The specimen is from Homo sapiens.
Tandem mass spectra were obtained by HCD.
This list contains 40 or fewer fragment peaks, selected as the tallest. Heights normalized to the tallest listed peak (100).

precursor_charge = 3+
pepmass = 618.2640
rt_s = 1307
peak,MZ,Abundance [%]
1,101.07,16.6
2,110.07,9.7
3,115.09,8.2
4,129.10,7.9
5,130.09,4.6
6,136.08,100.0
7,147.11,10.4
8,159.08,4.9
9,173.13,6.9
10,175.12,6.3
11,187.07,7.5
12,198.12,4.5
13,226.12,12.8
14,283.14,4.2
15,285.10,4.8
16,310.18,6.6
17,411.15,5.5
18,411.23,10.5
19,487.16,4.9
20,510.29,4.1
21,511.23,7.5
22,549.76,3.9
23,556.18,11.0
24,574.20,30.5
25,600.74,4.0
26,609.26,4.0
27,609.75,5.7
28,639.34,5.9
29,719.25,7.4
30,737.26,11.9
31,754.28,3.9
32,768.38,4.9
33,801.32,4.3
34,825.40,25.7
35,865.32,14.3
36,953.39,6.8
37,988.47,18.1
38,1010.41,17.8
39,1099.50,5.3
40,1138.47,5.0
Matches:
  HM[Oxidation]SDSYQYGEEVTYK - high
Mods: oxidation on M2
Chemical formula: C80H113N19O30S
Monoisotopic mass: 1851.7621 Da
Mass error: +4.3 ppm
Intensity explained: 76%
Protein: Complement factor H (CFH, P08603)
Protein positions: 944-958
Precursor neutral mass: 1851.770 Da
Residues whose order the peaks leave open: H1-M2, S3-D4
Explained peaks:
- 101.07: Q immonium
- 110.07: H immonium
- 129.10: y1-H2O
- 130.09: y1-NH3
- 136.08: Y immonium
- 147.11: y1
- 159.08: internal GE-CO
- 187.07: internal GE
- 285.10: b2
- 310.18: y2
- 411.23: y3
- 487.16: b4
- 510.29: y4
- 549.76: y9-H2O^2+
- 556.18: b5-H2O
- 574.20: b5
- 639.34: y5
- 719.25: b6-H2O
- 737.26: b6
- 768.38: y6
- 801.32: b7-CH4SO
- 825.40: y7
- 865.32: b7
- 988.47: y8
- 1099.50: y9-NH3